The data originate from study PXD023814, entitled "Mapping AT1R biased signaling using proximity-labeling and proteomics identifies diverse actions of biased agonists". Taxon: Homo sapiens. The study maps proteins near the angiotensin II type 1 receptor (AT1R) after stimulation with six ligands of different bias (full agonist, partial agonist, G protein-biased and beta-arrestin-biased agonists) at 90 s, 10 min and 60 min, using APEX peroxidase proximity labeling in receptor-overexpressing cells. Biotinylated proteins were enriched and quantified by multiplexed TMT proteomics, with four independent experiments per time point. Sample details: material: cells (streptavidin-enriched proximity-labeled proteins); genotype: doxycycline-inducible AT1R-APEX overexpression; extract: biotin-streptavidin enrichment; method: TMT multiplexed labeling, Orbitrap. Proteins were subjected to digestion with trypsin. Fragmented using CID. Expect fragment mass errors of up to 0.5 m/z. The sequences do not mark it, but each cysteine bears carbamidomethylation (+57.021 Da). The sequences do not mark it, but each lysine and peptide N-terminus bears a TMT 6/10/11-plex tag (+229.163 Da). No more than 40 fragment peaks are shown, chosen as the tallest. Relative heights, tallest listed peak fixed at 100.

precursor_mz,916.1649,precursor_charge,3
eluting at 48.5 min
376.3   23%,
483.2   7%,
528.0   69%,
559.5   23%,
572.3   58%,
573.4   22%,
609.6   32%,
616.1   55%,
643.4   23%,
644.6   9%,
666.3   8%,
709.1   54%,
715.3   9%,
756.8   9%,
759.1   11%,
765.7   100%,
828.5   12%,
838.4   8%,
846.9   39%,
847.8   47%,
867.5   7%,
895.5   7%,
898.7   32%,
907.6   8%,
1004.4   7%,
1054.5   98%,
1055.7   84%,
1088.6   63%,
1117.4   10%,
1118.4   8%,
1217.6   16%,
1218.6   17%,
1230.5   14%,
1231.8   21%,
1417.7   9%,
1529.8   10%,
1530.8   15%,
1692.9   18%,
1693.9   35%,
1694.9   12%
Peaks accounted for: 376.3: y1; 528.0: y8++; 559.5: b8++; 572.3: y3; 573.4: y3 iso1; 609.6: y9++; 643.4: y4; 644.6: y4 iso1; 666.3: y10++; 709.1: b11++; 715.3: b5; 756.8: b12-H2O++ or b12-NH3++; 759.1: y12++; 765.7: b12++; 828.5: y6; 846.9: b13++; 895.5: b14++; 1004.4: b7; 1054.5: y8; 1117.4: b8; 1118.4: b8 iso1; 1217.6: y9; 1230.5: b9; 1529.8: b12; 1692.9: b13
Matches:
  DGTVLCELIN[+0.9840]ALYPEGQAPVK, 0.90
PTMs: deamidation on N10 | Chemical formula: C117[13C]8H202N26[15N]2O38S | Calculated mass: 2745.4665 Da | Matched intensity: 62% | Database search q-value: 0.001 | From protein: Transgelin-2 (TAGLN2, P37802) | Organism: Homo sapiens | Measured neutral mass: 2745.473 Da | Stretches of unproven order: D1-L5, C6-E7, N10-A11, G16-Q17, P19-V20